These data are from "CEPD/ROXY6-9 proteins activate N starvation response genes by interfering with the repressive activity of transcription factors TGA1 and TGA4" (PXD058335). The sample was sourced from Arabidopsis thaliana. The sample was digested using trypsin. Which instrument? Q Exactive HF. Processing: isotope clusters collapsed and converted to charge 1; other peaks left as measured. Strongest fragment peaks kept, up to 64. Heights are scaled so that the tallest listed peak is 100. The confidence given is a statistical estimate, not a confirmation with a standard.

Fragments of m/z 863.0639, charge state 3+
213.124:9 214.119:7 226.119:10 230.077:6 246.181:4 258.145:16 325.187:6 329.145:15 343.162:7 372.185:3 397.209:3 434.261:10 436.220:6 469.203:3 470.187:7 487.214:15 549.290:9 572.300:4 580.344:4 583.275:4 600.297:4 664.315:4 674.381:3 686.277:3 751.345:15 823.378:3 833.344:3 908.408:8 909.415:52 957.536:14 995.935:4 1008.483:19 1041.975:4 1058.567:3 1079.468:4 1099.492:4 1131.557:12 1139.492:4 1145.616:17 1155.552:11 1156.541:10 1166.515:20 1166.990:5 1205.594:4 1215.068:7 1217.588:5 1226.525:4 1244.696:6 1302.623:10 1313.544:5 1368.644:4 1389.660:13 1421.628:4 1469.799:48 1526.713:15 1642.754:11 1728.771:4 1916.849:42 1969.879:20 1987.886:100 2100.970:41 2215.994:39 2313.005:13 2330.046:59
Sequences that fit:
1. SAVNDIATSSDHSFFVSASDDSTVK, probability 0.99
Modifications: none | Formula: C109H167N29O44 | Theoretical neutral mass: 2586.1722 Da | Precursor mass error: -0.9 ppm | Matched intensity: 72% | Observed mass: 2586.170 Da
Peak labels:
  246.181 y2
  434.261 y4
  549.290 y5
  664.315 y6
  751.345 y7
  909.415 y9
  1008.483 y10
  1155.552 y11
  1302.623 y12
  1389.660 y13
  1526.713 y14
  1728.771 y16
  908.408 y17++
  1916.849 y18
  1987.886 y19
  2100.970 y20
  2215.994 y21
  2330.046 y22
  1215.068 y23++
  258.145 b3
  372.185 b4
  487.214 b5
  600.297 b6
  1969.879 y19-H2O
  1041.975 y20-H2O++
  1099.492 y21-H2O++
  2313.005 y22-NH3
  469.203 b5-H2O
  470.187 b5-NH3
  583.275 b6-NH3
  572.300 a6
  214.119 internal-VN
  230.077 internal-ND
  329.145 internal-VND
  343.162 internal-NDI